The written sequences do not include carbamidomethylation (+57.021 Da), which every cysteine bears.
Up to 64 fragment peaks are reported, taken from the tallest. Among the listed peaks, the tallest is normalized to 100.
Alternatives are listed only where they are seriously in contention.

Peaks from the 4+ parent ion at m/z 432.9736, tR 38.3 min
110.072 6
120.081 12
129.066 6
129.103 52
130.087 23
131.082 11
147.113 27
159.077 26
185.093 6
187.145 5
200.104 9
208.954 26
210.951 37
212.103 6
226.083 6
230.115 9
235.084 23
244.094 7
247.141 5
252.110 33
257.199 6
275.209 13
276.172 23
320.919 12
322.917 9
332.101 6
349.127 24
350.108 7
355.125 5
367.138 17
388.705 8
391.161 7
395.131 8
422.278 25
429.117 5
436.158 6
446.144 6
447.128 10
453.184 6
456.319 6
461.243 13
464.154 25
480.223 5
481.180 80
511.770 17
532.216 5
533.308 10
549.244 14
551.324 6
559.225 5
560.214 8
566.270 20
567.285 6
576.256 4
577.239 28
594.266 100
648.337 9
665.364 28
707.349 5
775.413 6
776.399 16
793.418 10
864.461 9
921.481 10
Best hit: NHDNLLTGAQNEFKK - 99%
Elemental formula: C74H117N23O25
Backbone bonds with an ion: 13 of 14
From protein: Synaptonemal complex protein 3 (SYCP3, Q8IZU3)
Residues: 192-206
Taxon: Homo sapiens
Measured neutral mass: 1727.865 Da
Fragment matches:
110.072 6 H immonium
120.081 12 F immonium
129.066 6 int. GA
129.103 52 y1-H2O
130.087 23 y1-NH3
131.082 11 int. TG-CO
147.113 27 y1
159.077 26 int. TG
185.093 6 ?
187.145 5 ?
200.104 9 int. AQ
208.954 26 ?
210.951 37 ?
212.103 6 int. TGA-H2O
226.083 6 int. NE-H2O
230.115 9 int. TGA
235.084 23 b2-NH3
244.094 7 int. NE
247.141 5 ?
252.110 33 b2
257.199 6 y2-H2O
275.209 13 y2
276.172 23 int. FK
320.919 12 ?
322.917 9 ?
332.101 6 ?
349.127 24 b3-H2O
350.108 7 b3-NH3
355.125 5 ?
367.138 17 b3
388.705 8 y6-NH3++
391.161 7 int. NEF
395.131 8 ?
422.278 25 y3
429.117 5 ?
436.158 6 ?
446.144 6 ?
447.128 10 ?
453.184 6 a4
456.319 6 ?
461.243 13 y8++
464.154 25 b4-NH3
480.223 5 int. HDNL
481.180 80 b4
511.770 17 y9++
532.216 5 ?
533.308 10 y4-H2O
549.244 14 ?
551.324 6 y4
559.225 5 ?
560.214 8 ?
566.270 20 a5
567.285 6 ?
576.256 4 b5-H2O
577.239 28 b5-NH3
594.266 100 b5
648.337 9 y5-NH3
665.364 28 y5
707.349 5 b6
775.413 6 y6-H2O
776.399 16 y6-NH3
793.418 10 y6
864.461 9 y7
921.481 10 y8

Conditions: The sample was obtained from Homo sapiens. Proteins were subjected to digestion with trypsin. Dissociation method: HCD.